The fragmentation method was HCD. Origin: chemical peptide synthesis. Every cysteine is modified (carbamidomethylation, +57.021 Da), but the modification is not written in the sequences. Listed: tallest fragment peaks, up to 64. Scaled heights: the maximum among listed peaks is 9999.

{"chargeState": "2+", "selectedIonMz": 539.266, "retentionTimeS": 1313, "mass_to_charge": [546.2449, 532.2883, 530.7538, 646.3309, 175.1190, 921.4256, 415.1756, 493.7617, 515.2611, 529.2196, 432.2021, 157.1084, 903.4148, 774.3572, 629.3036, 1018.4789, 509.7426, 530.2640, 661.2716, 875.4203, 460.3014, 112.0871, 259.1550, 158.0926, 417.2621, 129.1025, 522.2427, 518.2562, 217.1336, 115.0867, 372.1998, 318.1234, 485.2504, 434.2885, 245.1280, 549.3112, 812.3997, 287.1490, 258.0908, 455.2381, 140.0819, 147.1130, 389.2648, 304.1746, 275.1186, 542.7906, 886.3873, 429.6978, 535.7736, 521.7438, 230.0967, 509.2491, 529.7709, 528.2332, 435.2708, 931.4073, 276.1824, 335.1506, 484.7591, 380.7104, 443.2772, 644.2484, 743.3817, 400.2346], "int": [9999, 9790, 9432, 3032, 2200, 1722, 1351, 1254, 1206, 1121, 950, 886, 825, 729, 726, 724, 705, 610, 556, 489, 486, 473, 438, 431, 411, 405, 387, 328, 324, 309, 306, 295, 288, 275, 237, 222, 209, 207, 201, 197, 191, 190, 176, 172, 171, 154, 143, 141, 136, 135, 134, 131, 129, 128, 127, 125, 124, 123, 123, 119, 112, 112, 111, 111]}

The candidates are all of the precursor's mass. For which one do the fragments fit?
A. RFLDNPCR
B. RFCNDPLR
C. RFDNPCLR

Option A, RFLDNPCR. b and y ions matched to peaks: 14 for A, 5 for B and 5 for C.

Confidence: confident
Identified fragments: {"175.12": "y1+", "335.15": "y2+", "432.20": "y3+", "546.24": "y4+", "661.27": "y5+", "774.36": "y6+", "921.43": "y7+", "304.17": "b2+", "417.26": "b3+", "532.29": "b4+", "646.33": "b5+", "743.38": "b6+", "372.20": "b6++", "903.41": "b7+", "157.11": "y1-H2O+", "158.09": "y1-NH3+", "318.12": "y2-NH3+", "415.18": "y3-NH3+", "528.23": "y4-H2O+", "529.22": "y4-NH3+", "644.25": "y5-NH3+", "287.15": "b2-NH3+", "400.23": "b3-NH3+", "515.26": "b4-NH3+", "629.30": "b5-NH3+", "886.39": "b7-NH3+", "276.18": "a2+", "389.26": "a3+", "875.42": "a7+", "530.26": "parent-H2O++", "530.75": "parent-NH3++", "230.10": "internal PC-CO", "258.09": "internal PC", "112.09": "immonium R-NH3"}